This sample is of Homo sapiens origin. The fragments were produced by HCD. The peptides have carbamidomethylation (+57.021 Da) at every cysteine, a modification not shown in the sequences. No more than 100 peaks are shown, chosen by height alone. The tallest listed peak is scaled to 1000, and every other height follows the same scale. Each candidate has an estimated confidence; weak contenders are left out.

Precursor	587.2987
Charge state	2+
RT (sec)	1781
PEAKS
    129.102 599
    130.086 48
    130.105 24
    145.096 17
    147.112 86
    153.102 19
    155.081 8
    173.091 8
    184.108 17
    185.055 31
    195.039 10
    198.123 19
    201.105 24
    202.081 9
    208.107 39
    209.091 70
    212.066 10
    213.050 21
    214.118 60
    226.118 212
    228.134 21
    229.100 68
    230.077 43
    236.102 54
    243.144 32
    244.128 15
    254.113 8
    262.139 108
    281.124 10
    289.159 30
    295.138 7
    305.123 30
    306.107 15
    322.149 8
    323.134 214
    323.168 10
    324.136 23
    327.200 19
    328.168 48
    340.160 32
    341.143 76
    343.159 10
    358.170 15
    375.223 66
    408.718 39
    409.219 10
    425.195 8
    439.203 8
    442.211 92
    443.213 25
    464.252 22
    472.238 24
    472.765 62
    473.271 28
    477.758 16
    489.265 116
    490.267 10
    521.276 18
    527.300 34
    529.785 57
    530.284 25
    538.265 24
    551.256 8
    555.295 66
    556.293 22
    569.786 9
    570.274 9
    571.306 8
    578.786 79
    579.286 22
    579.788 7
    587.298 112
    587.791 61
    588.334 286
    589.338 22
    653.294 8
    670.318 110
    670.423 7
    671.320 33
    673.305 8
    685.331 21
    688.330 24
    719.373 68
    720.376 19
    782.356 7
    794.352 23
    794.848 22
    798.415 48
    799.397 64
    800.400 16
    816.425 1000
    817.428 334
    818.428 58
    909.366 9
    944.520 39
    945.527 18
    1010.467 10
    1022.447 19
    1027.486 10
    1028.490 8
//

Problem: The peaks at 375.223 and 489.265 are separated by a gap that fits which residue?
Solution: The residue matching the gap of 114.042 is asparagine (N), residue mass 114.043.

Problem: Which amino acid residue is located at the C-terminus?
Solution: It is lysine (K).

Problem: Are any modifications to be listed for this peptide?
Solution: No modification to report.

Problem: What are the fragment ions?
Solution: 147.112 y1, 262.139 y2, 375.223 y3, 489.265 y4, 719.373 y6, 816.425 y7, 408.718 y7^2, 944.520 y8, 472.765 y8^2, 529.785 y9^2, 230.077 b2, 358.170 b3, 685.331 b6, 1027.486 b9, 129.102 y1-H2O, 130.086 y1-NH3, 244.128 y2-H2O, 472.238 y4-NH3, 571.306 y5-NH3, 798.415 y7-H2O, 799.397 y7-NH3, 464.252 y8-NH3^2, 521.276 y9-NH3^2, 212.066 b2-H2O, 213.050 b2-NH3, 340.160 b3-H2O, 341.143 b3-NH3, 202.081 a2, 578.786 p-NH3^2, 587.298 p^2, 201.105 internal PM-CO, 214.118 internal VN, 228.134 internal NL, 229.100 internal PM, 243.144 internal NK, 327.200 internal VNL, 328.168 internal PMV, 343.159 internal NLD, 442.211 internal PMVN, 555.295 internal PMVNL, 670.318 internal PMVNLD, 130.105 y1-H2O 13C, 409.219 y7^2 13C, 443.213 internal PMVN 13C, 490.267 y4 13C, 530.284 y9^2 13C, 556.293 internal PMVNL 13C, 579.286 p-NH3^2 13C, 579.788 p-NH3^2 13C2, 671.320 internal PMVNLD 13C, 720.376 y6 13C, 800.400 y7-NH3 13C, 817.428 y7 13C, 818.428 y7 13C2, 945.527 y8 13C, 1028.490 b9 13C

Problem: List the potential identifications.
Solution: DNKPMVNLDK (confidence 0.99)